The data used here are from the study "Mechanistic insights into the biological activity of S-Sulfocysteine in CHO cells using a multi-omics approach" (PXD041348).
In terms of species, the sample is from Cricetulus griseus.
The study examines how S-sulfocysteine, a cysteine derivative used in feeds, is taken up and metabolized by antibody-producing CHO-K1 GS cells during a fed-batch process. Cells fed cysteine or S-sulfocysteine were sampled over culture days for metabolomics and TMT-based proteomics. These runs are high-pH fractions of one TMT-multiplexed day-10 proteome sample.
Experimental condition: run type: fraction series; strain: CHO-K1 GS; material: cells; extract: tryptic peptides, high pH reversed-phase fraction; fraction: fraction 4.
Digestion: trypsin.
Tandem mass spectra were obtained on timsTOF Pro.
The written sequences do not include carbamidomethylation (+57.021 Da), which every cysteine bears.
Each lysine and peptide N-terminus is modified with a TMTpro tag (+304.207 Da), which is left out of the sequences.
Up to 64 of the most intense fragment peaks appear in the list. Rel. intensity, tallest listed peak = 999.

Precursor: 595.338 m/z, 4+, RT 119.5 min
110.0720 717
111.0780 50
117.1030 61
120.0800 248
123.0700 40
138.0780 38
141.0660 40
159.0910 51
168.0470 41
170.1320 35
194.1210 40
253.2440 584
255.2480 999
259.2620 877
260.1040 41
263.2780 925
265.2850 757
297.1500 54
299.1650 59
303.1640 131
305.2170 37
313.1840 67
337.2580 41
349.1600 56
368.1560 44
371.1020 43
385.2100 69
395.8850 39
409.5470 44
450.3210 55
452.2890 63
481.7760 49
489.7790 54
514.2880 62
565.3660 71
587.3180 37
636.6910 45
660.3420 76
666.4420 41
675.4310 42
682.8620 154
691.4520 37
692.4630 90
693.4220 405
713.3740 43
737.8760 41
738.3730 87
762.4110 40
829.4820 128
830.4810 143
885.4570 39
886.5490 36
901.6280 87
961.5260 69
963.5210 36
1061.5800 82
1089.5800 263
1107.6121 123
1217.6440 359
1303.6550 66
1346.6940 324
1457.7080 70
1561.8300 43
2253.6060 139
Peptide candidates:
1. FLQHMQQEQIVQIK, 99%
Theoretical neutral mass: 2377.3437 Da | Matched intensity: 30% | Bonds covered: 10 of 13
Interpreted peaks: 692.4630 [y3], 452.2890 [b1], 565.3660 [b2], 693.4220 [b3], 830.4810 [b4], 961.5260 [b5], 1089.5800 [b6], 1217.6440 [b7], 1346.6940 [b8], 737.8760 [b9 2+], 675.4310 [y3-NH3], 1457.7080 [b9-NH3], 110.0720 [imm. H], 120.0800 [imm. F], 305.2170 [intact tag]